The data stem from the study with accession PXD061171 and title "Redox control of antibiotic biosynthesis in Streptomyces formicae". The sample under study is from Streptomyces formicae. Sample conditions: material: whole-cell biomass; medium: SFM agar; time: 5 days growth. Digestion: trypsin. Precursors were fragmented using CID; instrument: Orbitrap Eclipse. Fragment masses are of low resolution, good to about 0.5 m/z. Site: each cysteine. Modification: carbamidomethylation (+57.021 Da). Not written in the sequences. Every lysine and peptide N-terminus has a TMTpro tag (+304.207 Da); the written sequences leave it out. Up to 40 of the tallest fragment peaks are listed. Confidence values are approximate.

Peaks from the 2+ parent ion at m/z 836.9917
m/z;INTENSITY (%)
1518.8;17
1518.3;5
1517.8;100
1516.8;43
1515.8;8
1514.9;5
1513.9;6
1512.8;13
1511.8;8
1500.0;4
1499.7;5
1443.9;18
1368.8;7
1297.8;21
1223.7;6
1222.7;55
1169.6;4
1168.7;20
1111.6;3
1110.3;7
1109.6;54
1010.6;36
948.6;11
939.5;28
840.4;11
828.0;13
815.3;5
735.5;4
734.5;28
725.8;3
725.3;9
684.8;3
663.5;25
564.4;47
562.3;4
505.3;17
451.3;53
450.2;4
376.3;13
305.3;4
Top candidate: AEGYDVAVIK
Probability correct: 99%
PTMs: only the fixed ones
Calculated mass: 1671.9693 Da
Precursor error: -0.3 ppm
Intensity explained: 64%
Bonds covered: 9 of 9
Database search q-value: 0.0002
From protein: Putative protease (KY5_3968c, A0A291QBV5)
Taxon: Streptomyces formicae
Observed mass: 1671.969 Da
Order taken from the database: none
Assignments:
376.3,b(1)
451.3,y(1)
505.3,b(2)
562.3,b(3)
564.4,y(2)
663.5,y(3)
725.3,b(4)
734.5,y(4)
735.5,y(4) iso1
828.0,parent-H2O^2
840.4,b(5)
939.5,b(6)
948.6,y(6)
1010.6,b(7)
1109.6,b(8)
1111.6,y(7)
1168.7,y(8)
1169.6,y(8) iso1
1222.7,b(9)
1223.7,b(9) iso1
1297.8,y(9)